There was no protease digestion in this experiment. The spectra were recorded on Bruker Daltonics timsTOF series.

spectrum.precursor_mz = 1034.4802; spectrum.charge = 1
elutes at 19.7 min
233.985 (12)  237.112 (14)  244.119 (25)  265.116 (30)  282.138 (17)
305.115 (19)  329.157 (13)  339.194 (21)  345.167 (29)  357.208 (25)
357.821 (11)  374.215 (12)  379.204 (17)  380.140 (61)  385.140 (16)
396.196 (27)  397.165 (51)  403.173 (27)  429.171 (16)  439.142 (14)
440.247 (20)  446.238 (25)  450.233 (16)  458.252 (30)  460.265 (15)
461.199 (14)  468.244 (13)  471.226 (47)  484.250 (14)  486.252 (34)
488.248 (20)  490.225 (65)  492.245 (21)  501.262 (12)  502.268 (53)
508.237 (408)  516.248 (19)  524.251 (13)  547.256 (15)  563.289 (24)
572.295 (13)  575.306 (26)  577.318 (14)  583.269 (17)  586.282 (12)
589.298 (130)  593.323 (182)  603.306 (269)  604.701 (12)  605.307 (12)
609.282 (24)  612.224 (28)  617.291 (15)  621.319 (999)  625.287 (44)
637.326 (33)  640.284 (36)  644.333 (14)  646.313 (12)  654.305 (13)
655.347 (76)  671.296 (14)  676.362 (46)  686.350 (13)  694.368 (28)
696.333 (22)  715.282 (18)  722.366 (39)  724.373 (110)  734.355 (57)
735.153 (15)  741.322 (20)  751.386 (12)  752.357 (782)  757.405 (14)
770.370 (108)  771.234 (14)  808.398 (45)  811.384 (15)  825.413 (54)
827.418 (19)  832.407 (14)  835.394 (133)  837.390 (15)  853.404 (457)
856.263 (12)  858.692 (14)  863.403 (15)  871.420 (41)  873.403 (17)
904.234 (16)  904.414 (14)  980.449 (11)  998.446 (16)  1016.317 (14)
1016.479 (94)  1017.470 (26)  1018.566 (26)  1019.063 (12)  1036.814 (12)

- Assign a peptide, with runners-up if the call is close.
  YTDKIMTY (confidence 0.99)

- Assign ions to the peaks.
  b2 at 265.116, internal DKI at 357.208, b3 at 380.140, internal TDKI at 458.252, internal DKIM at 488.248, b4-H2O at 490.225, b4 at 508.237, a5 at 593.323, b5-H2O at 603.306, b5 at 621.319, y5-H2O at 637.326, y5 at 655.347, a6 at 724.373, b6-H2O at 734.355, b6 at 752.357, y6 at 770.370, a7 at 825.413, b7-H2O at 835.394, b7 at 853.404, y7 at 871.420, precursor-H2O at 1016.479, precursor-H2O 13C at 1017.470

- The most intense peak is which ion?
  You are looking at b5 at m/z 621.319, which corresponds to the first 5 residues (YTDKI), charge 1+.